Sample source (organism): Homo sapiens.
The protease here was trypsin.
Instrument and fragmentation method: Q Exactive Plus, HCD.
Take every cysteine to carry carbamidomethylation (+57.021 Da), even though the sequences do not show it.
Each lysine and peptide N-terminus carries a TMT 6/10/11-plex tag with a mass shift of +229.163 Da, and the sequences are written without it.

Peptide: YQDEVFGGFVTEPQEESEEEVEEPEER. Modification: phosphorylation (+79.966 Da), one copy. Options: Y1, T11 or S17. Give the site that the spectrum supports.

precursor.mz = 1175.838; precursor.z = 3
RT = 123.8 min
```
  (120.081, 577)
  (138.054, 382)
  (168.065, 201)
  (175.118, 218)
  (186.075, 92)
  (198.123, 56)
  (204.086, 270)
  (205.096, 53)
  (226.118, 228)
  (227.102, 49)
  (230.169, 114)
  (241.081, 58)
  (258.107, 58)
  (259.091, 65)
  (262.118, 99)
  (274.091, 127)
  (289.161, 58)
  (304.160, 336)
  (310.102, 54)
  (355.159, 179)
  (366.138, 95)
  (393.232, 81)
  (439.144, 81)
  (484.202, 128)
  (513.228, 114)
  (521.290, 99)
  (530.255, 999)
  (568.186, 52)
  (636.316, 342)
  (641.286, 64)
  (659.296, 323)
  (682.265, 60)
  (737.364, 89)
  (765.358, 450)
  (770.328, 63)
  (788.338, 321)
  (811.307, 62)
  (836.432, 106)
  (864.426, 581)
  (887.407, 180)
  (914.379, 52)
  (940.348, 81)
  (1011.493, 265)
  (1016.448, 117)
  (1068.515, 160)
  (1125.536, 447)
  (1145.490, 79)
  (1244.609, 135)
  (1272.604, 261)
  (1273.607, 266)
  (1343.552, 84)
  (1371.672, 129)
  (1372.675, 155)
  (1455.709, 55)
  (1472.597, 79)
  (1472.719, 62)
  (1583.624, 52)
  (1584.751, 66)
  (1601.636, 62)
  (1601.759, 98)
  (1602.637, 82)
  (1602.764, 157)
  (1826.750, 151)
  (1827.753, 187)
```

The peptide is YQDEVFGGFVTEPQEES(+79.97)EEEVEEPEER; the site is S17. S17 fits b11 at 1472.719 and b12 at 1601.759; the alternative, T11, fails to. Localization to S17 is in line with b4 at 765.358, b5 at 864.426 and b8 at 1125.536; localization to Y1 is not.

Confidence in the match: 99%
Fragment matches: 175.118: y1 | 304.160: y2 | 530.255: y4 | 659.296: y5 | 788.338: y6 | 887.407: y7 | 1016.448: y8 | 1145.490: y9 | 393.232: b1 | 521.290: b2 | 636.316: b3 | 765.358: b4 | 864.426: b5 | 1011.493: b6 | 1068.515: b7 | 1125.536: b8 | 1272.604: b9 | 1371.672: b10 | 1472.719: b11 | 1601.759: b12 | 513.228: y4-NH3 | 641.286: y5-H2O | 770.328: y6-H2O | 1343.552: y11-H3PO4 | 1472.597: y12-H3PO4 | 1601.636: y13-H3PO4 | 1826.750: y15-H3PO4 | 737.364: a4 | 836.432: a5 | 1244.609: a9 | 198.123: PQ-CO internal | 205.096: FG internal | 226.118: PQ internal | 227.102: EP internal | 241.081: EE-H2O internal | 258.107: QE internal | 259.091: EE internal | 262.118: FGG internal | 355.159: EPQ internal | 484.202: EPQE internal | 120.081: F immonium | 230.169: whole tag | 1273.607: b9 isotope | 1372.675: b10 isotope | 1602.637: y13-H3PO4 isotope | 1602.764: b12 isotope | 1827.753: y15-H3PO4 isotope